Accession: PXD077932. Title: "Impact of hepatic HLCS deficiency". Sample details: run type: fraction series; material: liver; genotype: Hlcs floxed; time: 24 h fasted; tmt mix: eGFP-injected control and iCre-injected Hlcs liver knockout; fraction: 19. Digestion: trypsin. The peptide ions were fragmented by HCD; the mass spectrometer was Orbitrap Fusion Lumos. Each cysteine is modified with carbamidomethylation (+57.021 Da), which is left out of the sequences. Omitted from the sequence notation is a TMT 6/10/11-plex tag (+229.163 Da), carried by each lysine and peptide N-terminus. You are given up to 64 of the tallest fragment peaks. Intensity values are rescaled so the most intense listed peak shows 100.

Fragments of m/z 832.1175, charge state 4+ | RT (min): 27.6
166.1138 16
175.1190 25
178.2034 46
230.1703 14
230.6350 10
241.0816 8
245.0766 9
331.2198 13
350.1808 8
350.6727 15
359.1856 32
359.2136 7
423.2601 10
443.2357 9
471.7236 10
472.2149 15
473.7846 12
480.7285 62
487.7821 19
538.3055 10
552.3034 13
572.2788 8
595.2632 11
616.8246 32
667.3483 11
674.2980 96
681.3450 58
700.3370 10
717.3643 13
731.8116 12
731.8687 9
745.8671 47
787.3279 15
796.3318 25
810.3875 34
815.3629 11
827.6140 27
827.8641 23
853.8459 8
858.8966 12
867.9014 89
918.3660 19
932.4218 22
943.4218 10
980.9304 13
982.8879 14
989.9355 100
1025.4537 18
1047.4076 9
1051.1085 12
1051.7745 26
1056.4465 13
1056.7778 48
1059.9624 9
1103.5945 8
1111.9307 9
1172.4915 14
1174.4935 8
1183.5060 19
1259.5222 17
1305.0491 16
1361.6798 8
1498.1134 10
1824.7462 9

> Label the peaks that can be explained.
| m/z | ion |
|---|---|
| 175.12 | y1+ |
| 331.22 | y2+ |
| 166.11 | y2++ |
| 230.64 | y3++ |
| 717.36 | y5+ |
| 359.19 | y5++ |
| 480.73 | y7++ |
| 595.26 | y10++ |
| 674.30 | y12++ |
| 731.81 | y13++ |
| 796.33 | y14++ |
| 853.85 | y15++ |
| 918.37 | y16++ |
| 982.89 | y17++ |
| 1047.41 | y18++ |
| 1111.93 | y19++ |
| 359.21 | b1+ |
| 423.26 | b3++ |
| 487.78 | b4++ |
| 1103.59 | b5+ |
| 552.30 | b5++ |
| 616.82 | b6++ |
| 1361.68 | b7+ |
| 681.35 | b7++ |
| 745.87 | b8++ |
| 810.39 | b9++ |
| 867.90 | b10++ |
| 932.42 | b11++ |
| 989.94 | b12++ |
| 1025.45 | b13++ |
| 1183.51 | b17++ |
| 1305.05 | b19++ |
| 1498.11 | b22++ |
| 1051.11 | b23+++ |
| 443.24 | y3-NH3+ |
| 572.28 | y4-NH3+ |
| 700.34 | y5-NH3+ |
| 350.18 | y5-H2O++ |
| 350.67 | y5-NH3++ |
| 815.36 | y6-NH3+ |
| 943.42 | y7-NH3+ |
| 471.72 | y7-H2O++ |
| 472.21 | y7-NH3++ |
| 1172.49 | y10-NH3+ |
| 1259.52 | y11-NH3+ |
| 787.33 | y14-H2O++ |
| 858.90 | b10-H2O++ |
| 980.93 | b12-H2O++ |
| 1059.96 | b14-H2O++ |
| 1174.49 | b17-H2O++ |
| 827.61 | precursor-H2O++++ |
| 827.86 | precursor-NH3++++ |
| 245.08 | int ED |
| 230.17 | tag ion |

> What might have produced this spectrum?
1. EKEEEEEEEDEDASGGDQDQEERR (very strong, 99%)